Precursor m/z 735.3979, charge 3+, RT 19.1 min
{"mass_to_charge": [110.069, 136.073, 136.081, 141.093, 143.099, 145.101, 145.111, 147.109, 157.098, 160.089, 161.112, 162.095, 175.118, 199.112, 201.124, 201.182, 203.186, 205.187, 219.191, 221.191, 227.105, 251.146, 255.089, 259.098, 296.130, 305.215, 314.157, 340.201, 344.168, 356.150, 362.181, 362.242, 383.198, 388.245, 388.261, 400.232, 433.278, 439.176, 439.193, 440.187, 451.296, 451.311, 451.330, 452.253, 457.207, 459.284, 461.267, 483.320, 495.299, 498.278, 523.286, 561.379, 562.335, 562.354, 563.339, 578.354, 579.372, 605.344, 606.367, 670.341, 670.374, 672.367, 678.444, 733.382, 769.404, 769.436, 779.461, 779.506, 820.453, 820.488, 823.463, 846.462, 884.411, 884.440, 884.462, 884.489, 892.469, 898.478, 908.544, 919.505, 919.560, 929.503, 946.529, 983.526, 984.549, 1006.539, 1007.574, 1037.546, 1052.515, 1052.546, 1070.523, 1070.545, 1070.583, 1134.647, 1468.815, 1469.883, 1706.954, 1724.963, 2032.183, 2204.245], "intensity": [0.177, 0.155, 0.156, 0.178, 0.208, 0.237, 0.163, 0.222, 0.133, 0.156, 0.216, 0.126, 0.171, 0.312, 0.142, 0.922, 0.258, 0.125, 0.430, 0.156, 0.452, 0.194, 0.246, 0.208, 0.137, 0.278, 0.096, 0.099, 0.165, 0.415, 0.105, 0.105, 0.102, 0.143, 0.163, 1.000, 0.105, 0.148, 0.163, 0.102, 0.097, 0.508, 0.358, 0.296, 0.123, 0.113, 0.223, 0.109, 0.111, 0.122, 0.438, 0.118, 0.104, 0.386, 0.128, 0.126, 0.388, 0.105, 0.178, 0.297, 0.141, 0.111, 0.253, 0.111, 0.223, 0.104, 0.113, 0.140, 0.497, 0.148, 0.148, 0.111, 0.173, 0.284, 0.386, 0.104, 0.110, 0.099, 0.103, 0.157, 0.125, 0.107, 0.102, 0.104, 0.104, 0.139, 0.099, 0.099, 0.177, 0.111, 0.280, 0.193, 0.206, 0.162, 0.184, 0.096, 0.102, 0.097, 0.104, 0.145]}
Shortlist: {"[+304.2054]-M[+15.9949]AFVDVSPEETVQK[+304.2054]": 0.99}
Mods: an iTRAQ 8-plex tag on the N-terminus, oxidation on M1 and an iTRAQ 8-plex tag on K14 | Chemical formula: C83[13C]14H158N22[15N]2O31S | Theoretical neutral mass: 2203.1656 Da | Precursor mass error: +2.8 ppm | Share of listed intensity explained: 24% | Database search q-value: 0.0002 | Stretches of unproven order: P8-E9
Peak annotations:
y1 451.311
y2 579.372
y3 678.444
y4 779.506
y5 908.544
y7 1134.647
b1 452.253
b2 523.286
b3 670.341
b4 769.436
b5 884.440
b6 983.526
b7 1070.545
y2-NH3 562.354
b2-CH4SO 459.284
b5-CH4SO 820.453
b7-H2O 1052.546
a2 495.299
cleaved tag 305.215

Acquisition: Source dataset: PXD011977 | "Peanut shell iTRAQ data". In terms of species, the sample is from Arachis hypogaea. Sample conditions: run type: fraction series; material: shell; extract: high-pH reversed-phase peptide fraction; itraq channels: mixed treatment conditions. Cleaved with trypsin. Run on TripleTOF 5600.